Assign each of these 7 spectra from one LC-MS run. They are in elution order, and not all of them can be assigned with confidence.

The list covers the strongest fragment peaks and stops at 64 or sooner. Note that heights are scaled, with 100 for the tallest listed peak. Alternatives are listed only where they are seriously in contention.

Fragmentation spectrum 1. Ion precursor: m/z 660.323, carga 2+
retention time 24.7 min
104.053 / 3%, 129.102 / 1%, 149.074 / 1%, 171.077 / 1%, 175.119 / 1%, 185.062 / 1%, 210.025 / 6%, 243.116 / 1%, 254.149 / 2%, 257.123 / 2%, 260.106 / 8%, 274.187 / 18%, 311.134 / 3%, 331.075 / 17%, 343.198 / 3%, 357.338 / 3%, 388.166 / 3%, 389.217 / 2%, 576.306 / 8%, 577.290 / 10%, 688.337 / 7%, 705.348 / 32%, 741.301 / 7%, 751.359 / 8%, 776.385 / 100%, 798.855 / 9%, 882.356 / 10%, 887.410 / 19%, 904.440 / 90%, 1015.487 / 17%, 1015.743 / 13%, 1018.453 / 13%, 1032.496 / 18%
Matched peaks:
ion	m/z
y1	175.12
y2	274.19
y3	389.22
y5	577.29
y6	705.35
y7	776.39
y8	904.44
y9	1032.50
y8-17	887.41
y9-17	1015.49
a2	129.10
int(QQ)	257.12
int(MQ)	260.11
immonium M	104.05
Best match: GVMQQAQSTDVR [99%]
Mods: none

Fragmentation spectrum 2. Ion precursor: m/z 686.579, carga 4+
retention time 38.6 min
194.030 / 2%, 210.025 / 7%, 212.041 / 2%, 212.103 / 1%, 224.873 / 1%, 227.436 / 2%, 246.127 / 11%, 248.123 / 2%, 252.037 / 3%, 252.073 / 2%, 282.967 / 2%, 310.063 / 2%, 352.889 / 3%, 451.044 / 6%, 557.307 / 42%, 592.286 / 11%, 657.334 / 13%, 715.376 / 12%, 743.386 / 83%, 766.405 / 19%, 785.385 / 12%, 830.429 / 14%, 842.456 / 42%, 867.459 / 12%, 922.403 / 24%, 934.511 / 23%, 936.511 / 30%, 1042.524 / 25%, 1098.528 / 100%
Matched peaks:
ion	m/z
y9	922.40
b5	557.31
b6	743.39
b7	842.46
b9	1042.52
int(PN)	212.10
Best match: RASELWVAEKPNYNYGTNQC[Carbamidomethyl]ASGK [60%] or another sequence or form [40%]

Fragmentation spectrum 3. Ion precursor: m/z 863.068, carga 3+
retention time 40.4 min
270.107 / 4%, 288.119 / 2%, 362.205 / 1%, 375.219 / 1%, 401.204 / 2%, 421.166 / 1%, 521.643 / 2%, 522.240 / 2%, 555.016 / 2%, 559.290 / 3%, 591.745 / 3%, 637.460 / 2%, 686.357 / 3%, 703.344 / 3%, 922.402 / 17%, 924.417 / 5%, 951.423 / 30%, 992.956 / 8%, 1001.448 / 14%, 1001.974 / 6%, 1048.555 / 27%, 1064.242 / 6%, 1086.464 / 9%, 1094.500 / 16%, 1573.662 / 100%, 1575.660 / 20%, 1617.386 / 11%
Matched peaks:
ion	m/z
y4	362.21
y5	522.24
y9	922.40
y14	1573.66
y17(2+)	951.42
b3	288.12
b4	401.20
b6	686.36
y11-17(2+)	591.75
b3-18	270.11
Best match: ASELWVAEKPNYNYGTNQC[Carbamidomethyl]ASGK [90%]
Mods: carbamidomethylation on C19

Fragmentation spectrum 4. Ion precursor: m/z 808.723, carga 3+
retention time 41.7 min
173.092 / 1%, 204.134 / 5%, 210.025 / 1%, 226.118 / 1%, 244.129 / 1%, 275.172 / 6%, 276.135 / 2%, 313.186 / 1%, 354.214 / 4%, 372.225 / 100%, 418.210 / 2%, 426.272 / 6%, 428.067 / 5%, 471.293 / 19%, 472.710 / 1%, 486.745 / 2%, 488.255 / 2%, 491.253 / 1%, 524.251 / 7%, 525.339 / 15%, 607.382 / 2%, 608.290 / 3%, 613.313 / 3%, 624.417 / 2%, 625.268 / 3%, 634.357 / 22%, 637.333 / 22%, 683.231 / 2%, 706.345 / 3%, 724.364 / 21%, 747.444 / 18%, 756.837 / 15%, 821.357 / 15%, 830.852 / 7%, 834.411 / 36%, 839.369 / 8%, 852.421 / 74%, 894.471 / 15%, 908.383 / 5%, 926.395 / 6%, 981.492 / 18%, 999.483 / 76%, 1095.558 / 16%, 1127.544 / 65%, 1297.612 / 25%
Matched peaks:
ion	m/z
y2	204.13
y3	275.17
y4	372.23
y5	471.29
y6	634.36
y7	747.44
y8	894.47
y9(2+)	491.25
y11	1095.56
y13	1297.61
b2	173.09
b5	524.25
b6	637.33
b7	724.36
b8	852.42
b9	999.48
b10	1127.54
b16(2+)	839.37
y4-18	354.21
b7-18	706.35
b8-18	834.41
b15-18(2+)	756.84
b16-17(2+)	830.85
int(PAG)	226.12
int(QF)	276.14
Best match: TAVDHLSQFQSDGGSM[Oxidation]LYVPAGK [99%]
Mods: oxidation on M16

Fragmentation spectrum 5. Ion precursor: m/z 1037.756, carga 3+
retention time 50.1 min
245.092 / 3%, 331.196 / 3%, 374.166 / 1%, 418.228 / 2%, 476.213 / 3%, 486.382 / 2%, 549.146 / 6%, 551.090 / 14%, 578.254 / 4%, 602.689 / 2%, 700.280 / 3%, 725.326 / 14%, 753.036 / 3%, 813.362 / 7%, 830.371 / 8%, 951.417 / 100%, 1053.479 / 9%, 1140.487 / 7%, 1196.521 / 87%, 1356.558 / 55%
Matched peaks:
ion	m/z
y3	331.20
y4	418.23
y5	578.25
y6	725.33
y8	951.42
y8(2+)	476.21
y11	1196.52
y12	1356.56
b9	830.37
int(PEF)	374.17
Best match: GGALC[Carbamidomethyl]SGNLC[Carbamidomethyl]C[Carbamidomethyl]SQFGWC[Carbamidomethyl]GSTPEFC[Carbamidomethyl]SPSK [90%]
Mods: carbamidomethylation on C5, carbamidomethylation on C10, carbamidomethylation on C11, carbamidomethylation on C17 and carbamidomethylation on C24

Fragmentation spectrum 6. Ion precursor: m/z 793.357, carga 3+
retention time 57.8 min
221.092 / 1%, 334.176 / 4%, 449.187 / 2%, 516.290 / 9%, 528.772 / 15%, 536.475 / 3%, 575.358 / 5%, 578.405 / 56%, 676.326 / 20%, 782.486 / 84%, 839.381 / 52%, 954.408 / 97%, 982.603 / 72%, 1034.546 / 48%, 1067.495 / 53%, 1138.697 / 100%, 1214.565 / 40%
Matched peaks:
ion	m/z
y4	516.29
y5	676.33
y6	839.38
y7	954.41
y8	1067.50
y9	1214.57
int(GY)	221.09
Best match: WDQGYDVTAQFLDYC[Carbamidomethyl]NNLR [90%]
Mods: carbamidomethylation on C15

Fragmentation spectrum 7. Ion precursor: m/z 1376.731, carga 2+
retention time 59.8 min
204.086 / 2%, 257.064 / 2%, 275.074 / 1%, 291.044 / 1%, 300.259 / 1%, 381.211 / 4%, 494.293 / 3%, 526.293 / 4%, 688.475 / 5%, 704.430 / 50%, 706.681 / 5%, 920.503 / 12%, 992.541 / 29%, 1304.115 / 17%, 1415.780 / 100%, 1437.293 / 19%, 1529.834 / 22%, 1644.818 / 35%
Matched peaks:
ion	m/z
y3	381.21
y4	494.29
y6	704.43
y8	920.50
y13	1415.78
b17-18	1644.82
Best match: AGQGIGVGQELVNNPDLVATDPIISFK [60%] or another sequence or form [40%]

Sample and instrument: The sample was digested using trypsin. The data come from Q Exactive.